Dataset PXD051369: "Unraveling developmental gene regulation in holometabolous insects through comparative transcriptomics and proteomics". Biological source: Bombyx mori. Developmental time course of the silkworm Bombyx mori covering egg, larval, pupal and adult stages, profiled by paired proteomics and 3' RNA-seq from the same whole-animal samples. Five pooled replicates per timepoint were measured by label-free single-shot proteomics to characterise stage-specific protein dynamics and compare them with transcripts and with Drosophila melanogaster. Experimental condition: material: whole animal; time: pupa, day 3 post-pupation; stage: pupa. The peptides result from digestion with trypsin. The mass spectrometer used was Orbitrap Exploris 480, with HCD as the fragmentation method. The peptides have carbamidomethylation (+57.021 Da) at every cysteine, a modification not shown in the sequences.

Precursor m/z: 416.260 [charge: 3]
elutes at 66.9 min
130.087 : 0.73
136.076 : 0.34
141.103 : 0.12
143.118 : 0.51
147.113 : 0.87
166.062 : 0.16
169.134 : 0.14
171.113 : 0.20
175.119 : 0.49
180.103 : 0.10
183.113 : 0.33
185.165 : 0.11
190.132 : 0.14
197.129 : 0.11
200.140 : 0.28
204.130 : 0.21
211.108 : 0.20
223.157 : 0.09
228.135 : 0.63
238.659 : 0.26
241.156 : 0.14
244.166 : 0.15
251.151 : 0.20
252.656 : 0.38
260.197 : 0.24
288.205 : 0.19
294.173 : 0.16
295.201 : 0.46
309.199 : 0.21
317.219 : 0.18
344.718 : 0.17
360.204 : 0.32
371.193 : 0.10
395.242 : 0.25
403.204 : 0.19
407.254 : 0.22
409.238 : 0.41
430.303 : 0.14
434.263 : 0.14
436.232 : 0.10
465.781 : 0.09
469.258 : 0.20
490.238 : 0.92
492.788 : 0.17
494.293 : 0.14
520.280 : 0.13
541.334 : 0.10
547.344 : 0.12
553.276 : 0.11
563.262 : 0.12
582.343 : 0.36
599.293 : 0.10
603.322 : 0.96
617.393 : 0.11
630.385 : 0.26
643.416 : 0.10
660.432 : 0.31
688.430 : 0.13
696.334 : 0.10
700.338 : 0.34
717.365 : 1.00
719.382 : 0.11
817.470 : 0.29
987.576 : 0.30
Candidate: HRLPLAELGIK
Chance of being right: 0.99
Runners-up: none close
Modifications: none
Elemental formula: C57H99N17O14
Calculated monoisotopic mass: 1245.7557 Da
Matched intensity: 34%
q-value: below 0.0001
Species: Bombyx mori
Precursor neutral mass: 1245.758 Da
Residues the ladder does not order: H1-R2
Annotated peaks: 130.087 = y1-NH3 | 147.113 = y1 | 204.130 = b3²⁺ | 252.656 = b4²⁺ | 260.197 = y2 | 294.173 = b2 | 309.199 = b5²⁺ | 317.219 = y3 | 344.718 = b6²⁺ | 371.193 = int AELG | 407.254 = b3 | 409.238 = b7²⁺ | 430.303 = y4 | 465.781 = b8²⁺ | 494.293 = b9²⁺ | 541.334 = y5-H2O | 617.393 = b5 | 630.385 = y6 | 660.432 = a6 | 688.430 = b6 | 817.470 = b7 | 987.576 = b9